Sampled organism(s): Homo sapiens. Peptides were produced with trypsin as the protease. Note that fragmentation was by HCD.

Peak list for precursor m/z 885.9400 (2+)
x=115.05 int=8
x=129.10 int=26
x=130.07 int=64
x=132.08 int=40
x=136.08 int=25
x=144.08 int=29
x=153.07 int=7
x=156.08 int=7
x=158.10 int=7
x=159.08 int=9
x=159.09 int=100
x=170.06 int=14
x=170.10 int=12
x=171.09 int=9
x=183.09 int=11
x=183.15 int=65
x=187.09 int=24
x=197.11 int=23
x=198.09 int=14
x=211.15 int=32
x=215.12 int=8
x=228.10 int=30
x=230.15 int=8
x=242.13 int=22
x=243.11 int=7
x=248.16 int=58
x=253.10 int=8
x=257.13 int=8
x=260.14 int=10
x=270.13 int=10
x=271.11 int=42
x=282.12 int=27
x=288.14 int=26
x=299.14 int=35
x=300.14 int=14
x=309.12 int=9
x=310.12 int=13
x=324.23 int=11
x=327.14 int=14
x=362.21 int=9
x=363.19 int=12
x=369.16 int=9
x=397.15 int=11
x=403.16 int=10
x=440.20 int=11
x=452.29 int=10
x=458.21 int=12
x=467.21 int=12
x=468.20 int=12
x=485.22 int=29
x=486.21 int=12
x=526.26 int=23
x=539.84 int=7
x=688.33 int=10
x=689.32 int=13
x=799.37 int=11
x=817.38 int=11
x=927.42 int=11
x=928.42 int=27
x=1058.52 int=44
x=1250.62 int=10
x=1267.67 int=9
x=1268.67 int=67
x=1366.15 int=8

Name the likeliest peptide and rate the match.
WTGSAPILQQYYN(+0.98)TK (confidence 99%)

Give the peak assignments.
129.10 -> y1-18, 136.08 -> Imm-Y, 159.09 -> Imm-W, 230.15 -> y2-18, 248.16 -> y2, 260.14 -> a2, 270.13 -> b2-18, 288.14 -> b2, 324.23 -> PIL internal, 327.14 -> b3-18, 363.19 -> y3, 452.29 -> PILQ internal, 485.22 -> b5-18, 526.26 -> y4, 689.32 -> y5, 799.37 -> y6-18, 817.38 -> y6, 927.42 -> y7-18, 928.42 -> y7-17, 1058.52 -> y8, 1268.67 -> y10

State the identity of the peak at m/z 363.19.
Peak m/z 363.19 -> y3: the last 3 residues (NTK), charge 1+.

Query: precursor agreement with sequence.
m/z (calc) = 885.9385; error = +1.7 ppm.

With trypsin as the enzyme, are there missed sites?
No site was missed.

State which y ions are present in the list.
y2, y3, y4, y5, y6, y8 and y10.